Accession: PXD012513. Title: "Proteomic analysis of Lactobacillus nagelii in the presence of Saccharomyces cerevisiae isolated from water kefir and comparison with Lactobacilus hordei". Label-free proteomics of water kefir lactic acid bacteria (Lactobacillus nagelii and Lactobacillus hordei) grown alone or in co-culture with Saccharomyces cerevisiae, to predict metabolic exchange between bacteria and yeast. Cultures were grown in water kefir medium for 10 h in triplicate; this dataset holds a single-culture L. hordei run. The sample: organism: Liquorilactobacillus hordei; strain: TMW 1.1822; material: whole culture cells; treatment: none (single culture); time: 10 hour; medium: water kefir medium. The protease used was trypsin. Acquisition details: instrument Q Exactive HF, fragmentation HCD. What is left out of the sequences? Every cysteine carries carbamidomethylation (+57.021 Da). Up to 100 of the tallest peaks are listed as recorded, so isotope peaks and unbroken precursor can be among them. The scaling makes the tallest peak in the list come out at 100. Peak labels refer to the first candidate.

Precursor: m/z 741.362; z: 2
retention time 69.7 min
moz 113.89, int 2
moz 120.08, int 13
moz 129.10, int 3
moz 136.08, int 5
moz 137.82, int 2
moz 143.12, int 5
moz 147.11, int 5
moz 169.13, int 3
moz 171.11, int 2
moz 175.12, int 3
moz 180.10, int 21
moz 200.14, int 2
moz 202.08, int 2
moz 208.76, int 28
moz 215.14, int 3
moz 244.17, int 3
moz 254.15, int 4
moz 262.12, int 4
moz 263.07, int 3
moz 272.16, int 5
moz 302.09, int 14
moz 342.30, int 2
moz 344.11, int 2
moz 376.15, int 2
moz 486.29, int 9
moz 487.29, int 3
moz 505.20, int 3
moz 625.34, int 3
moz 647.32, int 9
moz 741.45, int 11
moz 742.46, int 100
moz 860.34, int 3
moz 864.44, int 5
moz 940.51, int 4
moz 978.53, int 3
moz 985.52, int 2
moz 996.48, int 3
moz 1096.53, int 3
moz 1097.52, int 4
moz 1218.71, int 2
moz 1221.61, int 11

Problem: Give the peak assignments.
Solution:
  129.10 y1-18
  136.08 Imm-Y
  147.11 y1
  376.15 b3
  486.29 y4
  487.29 y4 isotope
  505.20 b4
  864.44 y7
  1221.61 y10

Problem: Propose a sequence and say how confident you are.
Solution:
  LM[Oxidation]DELSQYPEIK (prob. 0.99)

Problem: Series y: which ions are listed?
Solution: y1, y4, y7 and y10.

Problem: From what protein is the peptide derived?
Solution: Cyclic-di-AMP phosphodiesterase (BSQ49_00060, A0A3Q8CJC5, Liquorilactobacillus hordei), residues 400 to 411.

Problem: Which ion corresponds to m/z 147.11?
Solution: The m/z 147.11 peak is y1, meaning the last residue (K), charge 1+.

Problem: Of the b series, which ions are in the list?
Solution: b3 and b4.